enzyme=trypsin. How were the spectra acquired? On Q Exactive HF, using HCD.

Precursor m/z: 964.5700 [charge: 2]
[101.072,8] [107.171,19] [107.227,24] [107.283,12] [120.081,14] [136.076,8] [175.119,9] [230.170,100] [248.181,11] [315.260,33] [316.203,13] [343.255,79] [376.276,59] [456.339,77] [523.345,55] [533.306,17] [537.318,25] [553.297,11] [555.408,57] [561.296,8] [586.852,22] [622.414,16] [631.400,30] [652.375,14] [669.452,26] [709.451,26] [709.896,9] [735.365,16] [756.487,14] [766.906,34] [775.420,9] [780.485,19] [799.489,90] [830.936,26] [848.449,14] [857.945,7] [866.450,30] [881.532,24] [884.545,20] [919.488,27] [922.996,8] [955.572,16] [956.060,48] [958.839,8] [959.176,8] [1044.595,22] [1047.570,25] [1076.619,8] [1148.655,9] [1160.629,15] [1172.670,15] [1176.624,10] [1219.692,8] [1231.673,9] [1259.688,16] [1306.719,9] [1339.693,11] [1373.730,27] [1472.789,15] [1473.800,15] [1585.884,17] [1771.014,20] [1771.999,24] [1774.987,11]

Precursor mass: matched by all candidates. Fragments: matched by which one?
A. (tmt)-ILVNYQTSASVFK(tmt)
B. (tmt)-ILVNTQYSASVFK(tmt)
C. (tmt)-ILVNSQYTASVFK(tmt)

Best fit: C

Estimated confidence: 99%
Annotation: 230.17 tag ion, 343.26 b1, 456.34 b2, 376.28 y1, 555.41 b3, 523.35 y2, 956.06 precursor-NH3++, 315.26 a1, 1373.73 y10, 669.45 b4, 709.45 y4, 881.53 y6, 1044.60 y7, 884.55 b6, 780.49 y5, 1585.88 y12, 1259.69 y9, 955.57 precursor-H2O++, 622.41 y3, 1473.80 y11 isotope, 1472.79 y11, 120.08 imm F, 756.49 b5, 1306.72 b10, 1148.66 b8, 136.08 imm Y, 1219.69 b9, 101.07 imm Q